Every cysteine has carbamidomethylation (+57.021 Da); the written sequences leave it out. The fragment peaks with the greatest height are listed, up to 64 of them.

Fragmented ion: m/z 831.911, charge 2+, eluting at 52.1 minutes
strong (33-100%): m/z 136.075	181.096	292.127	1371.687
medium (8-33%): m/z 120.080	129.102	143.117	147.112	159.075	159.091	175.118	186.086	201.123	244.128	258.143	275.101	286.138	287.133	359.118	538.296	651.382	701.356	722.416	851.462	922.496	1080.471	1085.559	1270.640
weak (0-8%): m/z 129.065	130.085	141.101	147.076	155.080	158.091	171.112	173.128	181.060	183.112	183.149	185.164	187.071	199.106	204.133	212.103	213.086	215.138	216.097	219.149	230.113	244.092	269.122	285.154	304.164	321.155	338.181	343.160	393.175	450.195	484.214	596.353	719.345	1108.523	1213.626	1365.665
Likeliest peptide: YQTGQYAEALSLYR, 99%
Modifications: none; Elemental formula: C75H111N19O24; Monoisotopic mass: 1661.8049 Da; Species: Phaeodactylum tricornutum; Order taken from the database: Y1-Q2, S11-L12
Peak labels: immonium Y 136.08, y12 1371.69, b2 292.13, y8 922.50, y9 1085.56, y11 1270.64, y1 175.12, y6 722.42, y7 851.46, b2-NH3 275.10, internal-TG 159.08, internal-LS 201.12, internal-QTG 287.13, y4 538.30, y5 651.38, internal-GQ 186.09, y10 1213.63, y1-NH3 158.09, internal-QT-H2O 212.10, internal-QT 230.11, internal-LS-CO 173.13, y2 338.18, b3 393.18, internal-QTG-H2O 269.12, b4 450.20, internal-LS-H2O 183.11, y2-NH3 321.16

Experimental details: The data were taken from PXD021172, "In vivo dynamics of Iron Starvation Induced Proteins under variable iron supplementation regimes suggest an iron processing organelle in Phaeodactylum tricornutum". The sample was obtained from Phaeodactylum tricornutum. Sample conditions: material: cells. The enzyme used for digestion was trypsin. Mass spectrometer: Q Exactive Plus.